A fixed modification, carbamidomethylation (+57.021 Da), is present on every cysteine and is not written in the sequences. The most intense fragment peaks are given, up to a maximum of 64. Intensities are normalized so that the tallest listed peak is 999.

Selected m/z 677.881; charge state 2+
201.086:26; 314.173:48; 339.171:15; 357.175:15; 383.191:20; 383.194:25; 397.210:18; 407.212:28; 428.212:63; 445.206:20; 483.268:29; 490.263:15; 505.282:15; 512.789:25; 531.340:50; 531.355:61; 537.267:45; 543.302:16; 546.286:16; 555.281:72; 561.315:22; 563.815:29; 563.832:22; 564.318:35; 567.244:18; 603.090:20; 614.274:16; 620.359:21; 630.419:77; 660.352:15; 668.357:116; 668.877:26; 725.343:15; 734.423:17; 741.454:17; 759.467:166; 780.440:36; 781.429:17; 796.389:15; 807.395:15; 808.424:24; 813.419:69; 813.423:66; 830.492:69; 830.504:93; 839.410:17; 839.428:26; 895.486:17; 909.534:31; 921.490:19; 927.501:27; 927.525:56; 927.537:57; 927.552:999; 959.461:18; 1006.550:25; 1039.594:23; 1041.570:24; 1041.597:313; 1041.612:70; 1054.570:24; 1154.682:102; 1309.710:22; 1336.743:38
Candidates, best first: {"AEINPAEVSAILK": "very strong, 99%"}
PTMs: none | Bond coverage: 7 of 12 | Source protein: ATP synthase subunit alpha (atpA, A0A3M7L6V7) | Protein positions: 2-14 | Measured neutral mass: 1353.747 Da
Explained peaks:
201.086,b2
314.173,b3
397.210,int(PAEV)
428.212,b4
512.789,y10-17^2
531.355,y5
555.281,int(PAEVSA)
630.419,y6
668.877,parent-18^2
725.343,b7
741.454,y7-18
759.467,y7
807.395,b8-17
830.504,y8
909.534,y9-18
927.552,y9
1041.597,y10
1154.682,y11

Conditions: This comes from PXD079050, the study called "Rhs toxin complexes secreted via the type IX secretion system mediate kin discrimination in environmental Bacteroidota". The sample was prepared from Chryseobacterium nematophagum. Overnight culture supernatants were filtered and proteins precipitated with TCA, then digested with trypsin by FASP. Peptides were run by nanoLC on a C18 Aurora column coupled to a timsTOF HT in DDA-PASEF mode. Digested with trypsin. The instrument was timsTOF HT.